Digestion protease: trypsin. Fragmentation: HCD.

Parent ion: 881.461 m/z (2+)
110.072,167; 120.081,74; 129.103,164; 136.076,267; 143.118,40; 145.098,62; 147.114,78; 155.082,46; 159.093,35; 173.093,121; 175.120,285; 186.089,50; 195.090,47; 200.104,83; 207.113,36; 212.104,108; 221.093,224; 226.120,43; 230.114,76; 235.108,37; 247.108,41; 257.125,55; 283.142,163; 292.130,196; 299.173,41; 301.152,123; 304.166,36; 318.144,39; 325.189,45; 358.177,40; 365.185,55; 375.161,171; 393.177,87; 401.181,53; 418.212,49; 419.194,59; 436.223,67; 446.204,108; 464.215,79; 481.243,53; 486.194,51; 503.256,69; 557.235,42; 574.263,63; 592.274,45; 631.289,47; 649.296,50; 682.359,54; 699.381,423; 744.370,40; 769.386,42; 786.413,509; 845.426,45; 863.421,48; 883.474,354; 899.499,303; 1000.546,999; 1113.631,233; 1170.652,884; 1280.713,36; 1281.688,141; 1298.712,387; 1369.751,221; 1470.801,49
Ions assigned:
* 136.076 = imm Y
* 145.098 = internal-AT-CO
* 155.082 = internal-AT-H2O
* 173.093 = internal-AT
* 175.120 = y1
* 186.089 = internal-QG
* 200.104 = internal-AQ
* 212.104 = internal-GAT-H2O
* 221.093 = b2
* 230.114 = internal-GAT
* 257.125 = internal-AQG
* 283.142 = internal-TAQ-H2O
* 292.130 = b3
* 299.173 = internal-QGI
* 301.152 = internal-TAQ
* 304.166 = y2
* 325.189 = internal-PVQ
* 358.177 = y3-NH3
* 365.185 = a4
* 393.177 = b4
* 436.223 = a5
* 446.204 = b5-H2O
* 464.215 = b5
* 503.256 = y4
* 574.263 = b6-H2O
* 592.274 = b6
* 631.289 = b7-H2O
* 649.296 = b7
* 682.359 = y6-NH3
* 699.381 = y6
* 744.370 = b8-H2O
* 769.386 = y7-NH3
* 786.413 = y7
* 845.426 = b9-H2O
* 899.499 = y8
* 1000.546 = y9
* 1113.631 = y10
* 1170.652 = y11
* 1281.688 = y12-NH3
* 1298.712 = y12
* 1369.751 = y13
* 1470.801 = y14
Candidate sequences:
1. YGATAQGITLSPVQAER (almost certain)
Formula: C76H124N22O26; Monoisotopic mass: 1760.9057 Da; Explained intensity: 80%; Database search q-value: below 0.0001